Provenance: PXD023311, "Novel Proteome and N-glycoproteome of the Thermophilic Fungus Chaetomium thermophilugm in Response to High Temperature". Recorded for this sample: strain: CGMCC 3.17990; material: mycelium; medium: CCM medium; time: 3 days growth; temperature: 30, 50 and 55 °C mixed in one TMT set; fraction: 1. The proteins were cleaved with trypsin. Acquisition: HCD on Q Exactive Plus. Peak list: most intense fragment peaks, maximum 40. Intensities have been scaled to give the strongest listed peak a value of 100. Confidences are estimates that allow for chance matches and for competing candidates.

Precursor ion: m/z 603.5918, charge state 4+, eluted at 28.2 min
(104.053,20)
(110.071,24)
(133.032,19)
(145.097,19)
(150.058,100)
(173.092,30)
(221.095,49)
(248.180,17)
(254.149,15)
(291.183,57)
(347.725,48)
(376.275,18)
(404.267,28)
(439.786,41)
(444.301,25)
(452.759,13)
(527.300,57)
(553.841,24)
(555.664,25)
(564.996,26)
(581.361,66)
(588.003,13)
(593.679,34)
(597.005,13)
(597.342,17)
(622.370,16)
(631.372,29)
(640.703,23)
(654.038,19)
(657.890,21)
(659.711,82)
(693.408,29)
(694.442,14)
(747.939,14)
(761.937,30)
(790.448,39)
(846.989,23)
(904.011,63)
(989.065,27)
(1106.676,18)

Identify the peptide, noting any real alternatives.
(+229.16)-TIHILAIDHAAHGLNIGLTAM
ID confidence: 99%

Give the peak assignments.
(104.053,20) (M immonium)
(110.071,24) (H immonium)
(133.032,19) (none)
(145.097,19) (internal-TA-28)
(150.058,100) (y1)
(173.092,30) (internal-TA)
(221.095,49) (y2)
(248.180,17) (none)
(254.149,15) (none)
(291.183,57) (b3(2+))
(347.725,48) (b4(2+))
(376.275,18) (none)
(404.267,28) (b5(2+))
(439.786,41) (b6(2+))
(444.301,25) (b2)
(452.759,13) (none)
(527.300,57) (b13(3+))
(553.841,24) (b8(2+))
(555.664,25) (none)
(564.996,26) (b14(3+))
(581.361,66) (b3)
(588.003,13) (none)
(593.679,34) (none)
(597.005,13) (none)
(597.342,17) (none)
(622.370,16) (b9(2+))
(631.372,29) (none)
(640.703,23) (b16(3+))
(654.038,19) (none)
(657.890,21) (b10(2+))
(659.711,82) (b17(3+))
(693.408,29) (b11(2+))
(694.442,14) (b4)
(747.939,14) (none)
(761.937,30) (b12(2+))
(790.448,39) (b13(2+))
(846.989,23) (b14(2+))
(904.011,63) (b15(2+))
(989.065,27) (b17(2+))
(1106.676,18) (b8)

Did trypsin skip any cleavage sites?
No missed cleavages.